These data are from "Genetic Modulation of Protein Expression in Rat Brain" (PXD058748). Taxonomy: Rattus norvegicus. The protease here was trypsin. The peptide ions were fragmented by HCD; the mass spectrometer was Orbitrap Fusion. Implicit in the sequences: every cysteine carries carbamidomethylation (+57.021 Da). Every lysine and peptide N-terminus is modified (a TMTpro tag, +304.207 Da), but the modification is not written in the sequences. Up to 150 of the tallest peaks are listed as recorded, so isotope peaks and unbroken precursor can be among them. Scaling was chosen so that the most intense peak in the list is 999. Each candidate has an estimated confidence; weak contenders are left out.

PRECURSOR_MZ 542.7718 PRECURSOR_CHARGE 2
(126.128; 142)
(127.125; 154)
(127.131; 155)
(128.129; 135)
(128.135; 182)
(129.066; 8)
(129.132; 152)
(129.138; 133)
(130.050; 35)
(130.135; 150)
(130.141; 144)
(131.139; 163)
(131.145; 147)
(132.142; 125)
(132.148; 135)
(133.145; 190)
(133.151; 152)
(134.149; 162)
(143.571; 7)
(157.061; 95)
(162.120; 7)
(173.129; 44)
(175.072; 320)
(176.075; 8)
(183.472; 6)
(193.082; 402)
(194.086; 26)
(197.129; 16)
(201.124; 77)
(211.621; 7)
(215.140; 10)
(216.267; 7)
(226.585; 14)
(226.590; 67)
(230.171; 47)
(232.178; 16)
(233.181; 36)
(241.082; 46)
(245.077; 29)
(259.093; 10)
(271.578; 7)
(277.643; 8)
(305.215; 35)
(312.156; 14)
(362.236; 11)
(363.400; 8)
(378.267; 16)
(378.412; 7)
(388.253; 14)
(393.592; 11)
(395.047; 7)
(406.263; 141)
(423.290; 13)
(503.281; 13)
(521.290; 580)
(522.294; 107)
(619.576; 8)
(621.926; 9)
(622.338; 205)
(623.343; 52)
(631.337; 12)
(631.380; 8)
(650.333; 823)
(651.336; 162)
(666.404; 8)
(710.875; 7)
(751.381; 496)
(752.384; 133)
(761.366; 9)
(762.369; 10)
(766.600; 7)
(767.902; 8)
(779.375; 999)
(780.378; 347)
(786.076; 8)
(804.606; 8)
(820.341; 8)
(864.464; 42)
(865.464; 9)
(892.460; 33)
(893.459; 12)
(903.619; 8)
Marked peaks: 193.082 y2 +SS | 406.263 b1 +T | 521.290 b2 +D | 650.333 b3 +E | 779.375 b4 +E | 892.460 b5 +I | 175.072 y2-H2O | 503.281 b2-H2O | 761.366 b4-H2O | 378.267 a1 | 622.338 a3 | 751.381 a4 | 864.464 a5 | 173.129 internal-IS-CO | 201.124 internal-IS | 241.082 internal-EE-H2O | 245.077 internal-DE | 259.093 internal-EE | 305.215 cleaved tag | 126.128 reporter | 127.125 reporter | 127.131 reporter | 128.129 reporter | 128.135 reporter | 129.132 reporter | 129.138 reporter | 130.135 reporter | 130.141 reporter | 131.139 reporter | 131.145 reporter | 132.142 reporter | 132.148 reporter | 133.145 reporter | 133.151 reporter | 134.149 reporter | 176.075 y2-H2O 13C | 194.086 y2 13C | 522.294 b2 13C | 623.343 a3 13C | 651.336 b3 13C | 752.384 a4 13C | 780.378 b4 13C | 865.464 a5 13C | 893.459 b5 13C
Interpretation: TDEEISS [highly likely]
Modified residues: only the fixed ones
Share of listed intensity explained: 93%
Bond coverage: 5 of 6
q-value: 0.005
Protein match: Syntaxin-binding protein 1 (Stxbp1, P61765)
Observed mass: 1083.529 Da